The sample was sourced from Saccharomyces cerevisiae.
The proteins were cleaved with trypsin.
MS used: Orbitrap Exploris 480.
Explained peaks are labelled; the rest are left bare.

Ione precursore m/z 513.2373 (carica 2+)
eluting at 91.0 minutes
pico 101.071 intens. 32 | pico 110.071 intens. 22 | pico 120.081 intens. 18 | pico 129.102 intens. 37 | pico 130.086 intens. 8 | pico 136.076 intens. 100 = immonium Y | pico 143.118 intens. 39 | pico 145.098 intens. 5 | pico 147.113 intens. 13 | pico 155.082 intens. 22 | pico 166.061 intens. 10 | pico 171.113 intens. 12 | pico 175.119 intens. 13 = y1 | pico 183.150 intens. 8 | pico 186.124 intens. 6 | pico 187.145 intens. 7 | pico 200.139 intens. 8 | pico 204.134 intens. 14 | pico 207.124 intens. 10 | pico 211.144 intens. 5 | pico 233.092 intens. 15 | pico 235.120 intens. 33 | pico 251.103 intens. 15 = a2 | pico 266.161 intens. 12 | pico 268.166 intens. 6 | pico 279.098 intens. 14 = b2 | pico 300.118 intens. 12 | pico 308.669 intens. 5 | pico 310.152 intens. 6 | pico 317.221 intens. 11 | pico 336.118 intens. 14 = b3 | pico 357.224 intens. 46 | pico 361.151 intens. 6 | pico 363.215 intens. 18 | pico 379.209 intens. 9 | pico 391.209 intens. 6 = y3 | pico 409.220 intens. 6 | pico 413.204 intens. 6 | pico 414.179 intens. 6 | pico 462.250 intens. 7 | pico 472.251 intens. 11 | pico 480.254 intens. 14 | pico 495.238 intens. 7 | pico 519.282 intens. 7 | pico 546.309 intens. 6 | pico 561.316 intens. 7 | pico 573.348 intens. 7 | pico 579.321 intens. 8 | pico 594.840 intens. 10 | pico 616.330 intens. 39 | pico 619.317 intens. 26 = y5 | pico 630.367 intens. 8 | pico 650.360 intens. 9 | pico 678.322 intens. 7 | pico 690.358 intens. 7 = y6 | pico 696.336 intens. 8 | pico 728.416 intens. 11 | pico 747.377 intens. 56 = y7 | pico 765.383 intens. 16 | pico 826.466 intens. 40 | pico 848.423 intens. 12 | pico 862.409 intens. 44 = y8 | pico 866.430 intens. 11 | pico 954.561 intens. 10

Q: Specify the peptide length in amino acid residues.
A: Peptide length = 9 residues.

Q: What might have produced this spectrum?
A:
* YDGALDCLR - 99%